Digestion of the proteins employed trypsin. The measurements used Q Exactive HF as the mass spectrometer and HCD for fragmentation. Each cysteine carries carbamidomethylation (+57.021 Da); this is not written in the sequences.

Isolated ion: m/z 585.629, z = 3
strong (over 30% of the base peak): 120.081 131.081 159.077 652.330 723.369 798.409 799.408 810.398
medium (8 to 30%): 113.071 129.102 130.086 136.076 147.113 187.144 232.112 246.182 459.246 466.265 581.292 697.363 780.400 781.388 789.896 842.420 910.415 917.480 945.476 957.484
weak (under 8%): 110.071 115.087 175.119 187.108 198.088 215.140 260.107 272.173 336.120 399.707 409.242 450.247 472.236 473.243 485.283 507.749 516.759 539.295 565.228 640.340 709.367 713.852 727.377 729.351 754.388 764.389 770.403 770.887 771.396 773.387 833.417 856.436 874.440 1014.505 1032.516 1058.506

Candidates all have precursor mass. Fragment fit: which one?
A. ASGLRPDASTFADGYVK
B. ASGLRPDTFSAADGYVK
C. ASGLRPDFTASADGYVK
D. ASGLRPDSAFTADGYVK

B, that is, ASGLRPDTFSAADGYVK. The matched b and y ions number 14 for A, 20 for B, 16 for C and 13 for D.

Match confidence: 99%
Fragment ions: y1+ 147.113 | y2+ 246.182 | y3+ 409.242 | y4+ 466.265 | y5+ 581.292 | y6+ 652.330 | y7+ 723.369 | y8+ 810.398 | y10+ 1058.506 | y13++ 713.852 | y16++ 842.420 | b2+ 159.077 | b5+ 485.283 | b7+ 697.363 | b8+ 798.409 | b8++ 399.707 | b9+ 945.476 | b9++ 473.243 | b10+ 1032.516 | b10++ 516.759 | y1-H2O+ 129.102 | y1-NH3+ 130.086 | y15-H2O++ 789.896 | y16-H2O++ 833.417 | b3-H2O+ 198.088 | b8-H2O+ 780.400 | b8-NH3+ 781.388 | b10-H2O+ 1014.505 | b10-H2O++ 507.749 | a2+ 131.081 | a9+ 917.480 | internal DGY 336.120 | immonium F 120.081 | immonium Y 136.076